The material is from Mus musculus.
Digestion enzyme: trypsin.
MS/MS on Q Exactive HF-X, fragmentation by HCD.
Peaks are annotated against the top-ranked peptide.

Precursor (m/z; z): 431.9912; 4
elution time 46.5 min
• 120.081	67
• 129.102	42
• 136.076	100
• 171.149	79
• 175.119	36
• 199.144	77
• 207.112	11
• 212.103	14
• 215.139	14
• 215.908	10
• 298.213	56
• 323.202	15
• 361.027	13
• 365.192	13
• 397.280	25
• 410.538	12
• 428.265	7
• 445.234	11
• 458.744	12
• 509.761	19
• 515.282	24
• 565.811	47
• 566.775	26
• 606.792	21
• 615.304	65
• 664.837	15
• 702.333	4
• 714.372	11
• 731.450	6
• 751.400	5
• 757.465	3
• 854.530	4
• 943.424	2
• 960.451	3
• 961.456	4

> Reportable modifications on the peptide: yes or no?
No modification to report.

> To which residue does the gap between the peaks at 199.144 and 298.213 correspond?
The spacing of 99.069 matches valine (V), whose residue mass is 99.068.

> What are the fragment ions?
175.119 -> y1; 323.202 -> y4^2+; 445.234 -> y6^2+; 509.761 -> y7^2+; 566.775 -> y8^2+; 615.304 -> y9^2+; 410.538 -> y9^3+; 664.837 -> y10^2+; 714.372 -> y11^2+; 199.144 -> b2; 298.213 -> b3; 397.280 -> b4; 606.792 -> y9-NH3^2+; 171.149 -> a2; 212.103 -> internal PN

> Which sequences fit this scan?
VVVVVPNEEDWKRR (very high, 99%)

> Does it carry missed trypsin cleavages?
2, on the C-terminal side of K12 and R13.

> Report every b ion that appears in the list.
b2, b3 and b4.

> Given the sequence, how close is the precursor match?
Error -0.7 ppm vs. calculated m/z 431.9915.